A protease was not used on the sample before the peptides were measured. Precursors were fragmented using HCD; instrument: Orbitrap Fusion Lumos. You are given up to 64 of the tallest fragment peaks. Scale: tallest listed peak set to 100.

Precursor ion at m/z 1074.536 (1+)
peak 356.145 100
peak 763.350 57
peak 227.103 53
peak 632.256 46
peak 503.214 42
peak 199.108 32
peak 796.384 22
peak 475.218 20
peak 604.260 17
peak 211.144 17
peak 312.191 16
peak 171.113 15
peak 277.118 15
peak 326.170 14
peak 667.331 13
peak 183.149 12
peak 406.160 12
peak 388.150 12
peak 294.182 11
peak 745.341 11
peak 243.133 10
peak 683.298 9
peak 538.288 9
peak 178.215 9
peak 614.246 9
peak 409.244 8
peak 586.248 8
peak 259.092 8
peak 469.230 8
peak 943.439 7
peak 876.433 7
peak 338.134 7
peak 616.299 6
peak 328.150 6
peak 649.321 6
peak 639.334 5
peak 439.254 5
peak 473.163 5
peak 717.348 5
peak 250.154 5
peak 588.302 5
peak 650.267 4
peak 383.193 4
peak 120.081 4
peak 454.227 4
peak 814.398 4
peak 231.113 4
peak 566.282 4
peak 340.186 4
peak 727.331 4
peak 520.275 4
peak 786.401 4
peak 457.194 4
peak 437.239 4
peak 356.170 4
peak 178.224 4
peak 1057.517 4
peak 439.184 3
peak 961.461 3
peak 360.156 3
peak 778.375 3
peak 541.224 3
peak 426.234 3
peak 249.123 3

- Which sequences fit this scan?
  TPLPEEFEL
Match confidence: high

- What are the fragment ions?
  763.35: y6
876.43: y7 +L
199.11: b2 +TP
312.19: b3 +L
409.24: b4 +P
538.29: b5 +E
667.33: b6 +E
814.40: b7 +F
943.44: b8 +E
243.13: y2-H2O
745.34: y6-H2O
520.28: b5-H2O
649.32: b6-H2O
796.38: b7-H2O
171.11: a2
639.33: a6
786.40: a7
1057.52: parent-NH3
338.13: PEE-H2O internal
340.19: LPE internal
356.15: PEE internal
388.15: EEF-H2O internal
406.16: EEF internal
437.24: PLPE internal
469.23: LPEE internal
503.21: PEEF internal
566.28: PLPEE internal
632.26: PEEFE internal
120.08: F immonium

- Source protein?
  Nonsense-mediated mRNA decay factor SMG7 (SMG7, Q92540), residues 413 to 421.

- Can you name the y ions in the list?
  y6 and y7.